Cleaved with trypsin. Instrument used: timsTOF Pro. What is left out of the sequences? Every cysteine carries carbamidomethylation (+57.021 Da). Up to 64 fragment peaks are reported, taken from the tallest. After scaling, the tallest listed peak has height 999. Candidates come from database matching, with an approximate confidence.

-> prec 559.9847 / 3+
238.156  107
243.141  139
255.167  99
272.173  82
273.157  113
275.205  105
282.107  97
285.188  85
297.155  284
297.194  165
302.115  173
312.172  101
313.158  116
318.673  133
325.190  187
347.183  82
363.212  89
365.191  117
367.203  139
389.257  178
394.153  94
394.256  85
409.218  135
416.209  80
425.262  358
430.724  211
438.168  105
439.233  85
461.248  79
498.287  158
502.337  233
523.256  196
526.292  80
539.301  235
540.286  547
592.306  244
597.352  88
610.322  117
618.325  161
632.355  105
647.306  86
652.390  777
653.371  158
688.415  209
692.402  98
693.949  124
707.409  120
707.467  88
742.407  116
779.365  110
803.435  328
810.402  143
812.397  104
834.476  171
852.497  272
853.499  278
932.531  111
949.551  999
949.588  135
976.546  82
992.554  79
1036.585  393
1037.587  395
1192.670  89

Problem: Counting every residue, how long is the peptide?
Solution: 16 residues in total.

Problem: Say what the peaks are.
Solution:
312.172 → y2 +HR
425.262 → y3 +L
539.301 → y4 +N
652.390 → y5 +L
852.497 → y7 +TV
949.551 → y8 +P
1036.585 → y9 +S
1192.670 → y11 +GV
632.355 → y12 2+ +A
932.531 → y8-NH3
297.155 → internal APAG
365.191 → internal NLH
853.499 → y7 M+1
1037.587 → y9 M+1

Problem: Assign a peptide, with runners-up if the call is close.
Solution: {"VFAPAGVSPTVLNLHR": "near certain, 99%"}

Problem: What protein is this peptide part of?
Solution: Vitellogenin-like (LOC113039913, A0A6P6J7D4, Carassius auratus), residues 119 to 134 (other genes whose proteins hold it: 35).

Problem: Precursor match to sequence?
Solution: The calculated m/z equals 559.9860; accordingly, the error equals -2.4 ppm.

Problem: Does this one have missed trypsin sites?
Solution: None present.